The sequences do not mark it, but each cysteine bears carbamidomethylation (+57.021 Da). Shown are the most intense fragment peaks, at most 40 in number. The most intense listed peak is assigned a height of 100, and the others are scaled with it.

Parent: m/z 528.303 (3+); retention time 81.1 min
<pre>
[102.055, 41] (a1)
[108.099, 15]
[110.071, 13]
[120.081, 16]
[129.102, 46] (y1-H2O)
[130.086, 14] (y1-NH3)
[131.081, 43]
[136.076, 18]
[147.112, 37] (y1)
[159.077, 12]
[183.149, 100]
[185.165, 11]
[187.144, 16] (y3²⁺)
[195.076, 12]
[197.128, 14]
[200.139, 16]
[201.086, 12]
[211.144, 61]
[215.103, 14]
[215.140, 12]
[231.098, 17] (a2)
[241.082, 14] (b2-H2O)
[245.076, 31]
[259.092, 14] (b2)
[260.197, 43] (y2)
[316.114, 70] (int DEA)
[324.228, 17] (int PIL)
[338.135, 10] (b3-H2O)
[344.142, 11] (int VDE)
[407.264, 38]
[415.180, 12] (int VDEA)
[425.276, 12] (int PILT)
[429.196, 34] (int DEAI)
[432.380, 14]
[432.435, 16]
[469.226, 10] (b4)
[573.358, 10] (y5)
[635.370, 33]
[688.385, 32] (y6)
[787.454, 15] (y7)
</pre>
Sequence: EEPILTLVDEAIIK (99%)
Formula: C72H123N15O24
Theoretical neutral mass: 1581.8865 Da
Intensity explained: 49%
Bonds covered: 8 of 13
Species: Mus musculus
Precursor neutral mass: 1581.887 Da
Order not shown by the fragments: P3-I4, L5-L7, E10-A11

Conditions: The sample material stems from Mus musculus. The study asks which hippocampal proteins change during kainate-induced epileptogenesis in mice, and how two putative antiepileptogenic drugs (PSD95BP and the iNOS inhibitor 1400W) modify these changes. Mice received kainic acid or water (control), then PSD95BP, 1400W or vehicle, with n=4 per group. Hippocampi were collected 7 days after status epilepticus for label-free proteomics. Hippocampi homogenised in 25 mM ammonium bicarbonate, digested in-solution with trypsin, and analysed by label-free LC-MS/MS on a Q Exactive. Conditions of this sample: strain: C57BL/6J; material: hippocampus; time: 7 days after status epilepticus induction. The proteins were cleaved with trypsin. Spectra were acquired on Q Exactive.